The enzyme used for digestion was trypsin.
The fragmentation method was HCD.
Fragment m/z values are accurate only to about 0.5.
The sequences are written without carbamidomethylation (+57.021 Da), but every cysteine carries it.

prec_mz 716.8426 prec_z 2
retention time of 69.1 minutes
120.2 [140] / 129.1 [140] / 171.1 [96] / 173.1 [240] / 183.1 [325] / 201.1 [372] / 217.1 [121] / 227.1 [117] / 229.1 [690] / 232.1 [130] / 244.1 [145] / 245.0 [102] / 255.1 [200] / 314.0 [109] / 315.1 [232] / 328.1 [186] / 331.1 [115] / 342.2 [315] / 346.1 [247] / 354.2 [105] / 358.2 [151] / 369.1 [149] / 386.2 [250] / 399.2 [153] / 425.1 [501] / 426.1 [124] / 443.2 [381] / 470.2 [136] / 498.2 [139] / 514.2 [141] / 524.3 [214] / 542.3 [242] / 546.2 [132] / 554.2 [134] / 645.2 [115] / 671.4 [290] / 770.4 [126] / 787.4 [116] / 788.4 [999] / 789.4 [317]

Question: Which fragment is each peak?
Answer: 346.1 (y_3), 788.4 (y_7), 201.1 (b_2), 315.1 (b_3), 386.2 (b_4), 546.2 (b_5), 645.2 (b_6), 229.1 (y_2-H2O), 328.1 (y_3-H2O), 770.4 (y_7-H2O), 183.1 (b_2-H2O), 369.1 (b_4-NH3), 173.1 (a_2), 358.2 (a_4), 120.2 (imm F), 789.4 (y_7 iso1)

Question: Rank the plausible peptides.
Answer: AENACVPPFTVEV
How sure: 99%
Competing matches: none

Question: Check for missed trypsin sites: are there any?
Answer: There are none.

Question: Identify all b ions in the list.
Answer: b2, b3, b4, b5 and b6.

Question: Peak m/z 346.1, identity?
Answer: Ion: y_3. m/z: 346.1. Corresponds to the last 3 residues (VEV), charge 1+.